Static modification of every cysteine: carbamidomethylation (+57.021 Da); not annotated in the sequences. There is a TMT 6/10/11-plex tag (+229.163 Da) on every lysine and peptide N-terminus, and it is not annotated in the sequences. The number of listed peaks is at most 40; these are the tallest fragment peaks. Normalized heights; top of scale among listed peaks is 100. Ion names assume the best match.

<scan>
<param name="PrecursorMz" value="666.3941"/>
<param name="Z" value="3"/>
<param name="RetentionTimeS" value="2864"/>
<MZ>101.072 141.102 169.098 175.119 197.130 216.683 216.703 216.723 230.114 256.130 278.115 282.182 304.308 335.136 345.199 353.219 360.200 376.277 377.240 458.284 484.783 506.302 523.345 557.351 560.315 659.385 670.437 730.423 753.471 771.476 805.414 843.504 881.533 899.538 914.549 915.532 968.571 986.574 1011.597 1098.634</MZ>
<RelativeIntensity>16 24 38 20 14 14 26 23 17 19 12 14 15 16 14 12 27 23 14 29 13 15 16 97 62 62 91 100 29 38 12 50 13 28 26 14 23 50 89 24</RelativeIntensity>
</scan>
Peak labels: Imm-Q at 101.072; PA-CO internal at 141.102; PA internal at 169.098; y1 at 175.119; TQ internal at 230.114; SPA internal at 256.130; PAL internal at 282.182; b1 at 345.199; PALA internal at 353.219; y3 at 360.200; b2 at 458.284; y10 2+ at 506.302; b3 at 557.351; y5 at 560.315; y6 at 659.385; b4 at 670.437; y7 at 730.423; b5-H2O at 753.471; b5 at 771.476; y8 at 843.504; b6-H2O at 881.533; b6 at 899.538; y9 at 914.549; b7-H2O at 968.571; b7 at 986.574; y10 at 1011.597; y11 at 1098.634
Peptide call: DIVLTQSPALAVSLGQR (prob. 99%)
PTMs: only the fixed ones
Precursor mass error: +4.2 ppm
Intensity explained: 83%
Backbone bonds with an ion: 14 of 16
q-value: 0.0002

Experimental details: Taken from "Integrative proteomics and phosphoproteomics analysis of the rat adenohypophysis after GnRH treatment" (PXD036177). Origin (species): Rattus norvegicus. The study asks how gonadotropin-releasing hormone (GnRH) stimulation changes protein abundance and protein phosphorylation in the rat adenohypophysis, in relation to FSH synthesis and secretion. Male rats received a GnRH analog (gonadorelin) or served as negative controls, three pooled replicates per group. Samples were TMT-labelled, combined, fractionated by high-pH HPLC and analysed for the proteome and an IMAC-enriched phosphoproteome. Conditions of this sample: material: adenohypophysis; multiplexed conditions: negative control and GnRH (gonadorelin) treated. The peptides come from proteins digested with trypsin. Acquisition: HCD on Q Exactive HF.